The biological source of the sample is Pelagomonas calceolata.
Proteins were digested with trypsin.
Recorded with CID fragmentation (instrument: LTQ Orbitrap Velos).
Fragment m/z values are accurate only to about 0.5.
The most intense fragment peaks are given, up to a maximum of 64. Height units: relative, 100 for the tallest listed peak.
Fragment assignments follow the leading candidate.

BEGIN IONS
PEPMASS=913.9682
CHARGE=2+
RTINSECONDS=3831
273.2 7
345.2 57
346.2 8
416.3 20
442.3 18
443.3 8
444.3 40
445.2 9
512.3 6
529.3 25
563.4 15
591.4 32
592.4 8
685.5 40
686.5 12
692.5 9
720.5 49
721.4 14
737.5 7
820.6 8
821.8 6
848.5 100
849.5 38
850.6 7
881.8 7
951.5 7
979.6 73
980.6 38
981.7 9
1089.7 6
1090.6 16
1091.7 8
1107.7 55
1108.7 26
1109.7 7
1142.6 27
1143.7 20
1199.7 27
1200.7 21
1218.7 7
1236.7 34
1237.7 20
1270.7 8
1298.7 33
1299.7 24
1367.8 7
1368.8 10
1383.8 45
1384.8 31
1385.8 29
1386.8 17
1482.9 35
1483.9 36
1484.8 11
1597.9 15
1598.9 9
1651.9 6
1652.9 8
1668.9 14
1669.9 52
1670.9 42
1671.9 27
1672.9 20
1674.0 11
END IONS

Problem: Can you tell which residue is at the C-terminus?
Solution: Arginine [R].

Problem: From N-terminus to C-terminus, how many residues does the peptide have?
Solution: 14 residues long.

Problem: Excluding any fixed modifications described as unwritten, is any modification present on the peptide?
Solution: Yes. Mods: a TMT 6/10/11-plex tag on the N-terminus.

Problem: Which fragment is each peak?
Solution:
| m/z | ion |
|---|---|
| 442.3 | y4 |
| 529.3 | y5 +S |
| 685.5 | y7 +GV |
| 1107.7 | y10 +QMY |
| 1236.7 | y11 +E |
| 1383.8 | y12 +F |
| 1482.9 | y13 +V |
| 444.3 | b2 +[TMT6plex]-DV |
| 591.4 | b3 +F |
| 720.5 | b4 +E |
| 1142.6 | b7 +QMY |
| 1199.7 | b8 +G |
| 1298.7 | b9 +V |
| 1652.9 | b13 |
| 512.3 | y5-NH3 |
| 1089.7 | y10-H2O |
| 1090.6 | y10-NH3 |
| 1218.7 | y11-H2O |
| 1367.8 | b10-H2O |
| 1368.8 | b10-NH3 |
| 563.4 | a3 |
| 820.6 | a5 |
| 951.5 | a6 |
| 1270.7 | a9 |
| 345.2 | y3 or b1 |
| 692.5 | a4 or y12²⁺ |
| 848.5 | y8 or b5 |
| 979.6 | y9 or b6 |
| 445.2 | b2 iso1 |
| 592.4 | b3 iso1 |
| 686.5 | y7 iso1 |
| 721.4 | b4 iso1 |
| 1091.7 | y10-NH3 iso1 |
| 1108.7 | y10 iso1 |
| 1143.7 | b7 iso1 |
| 1200.7 | b8 iso1 |
| 1237.7 | y11 iso1 |
| 1299.7 | b9 iso1 |
| 1384.8 | y12 iso1 |
| 1483.9 | y13 iso1 |

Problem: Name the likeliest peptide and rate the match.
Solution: [TMT6plex]-DVFEQMYGVSPIGR (confidence 0.99)

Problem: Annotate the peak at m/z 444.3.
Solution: You are looking at b2 at m/z 444.3, which corresponds to the first 2 residues (DV), charge 1+.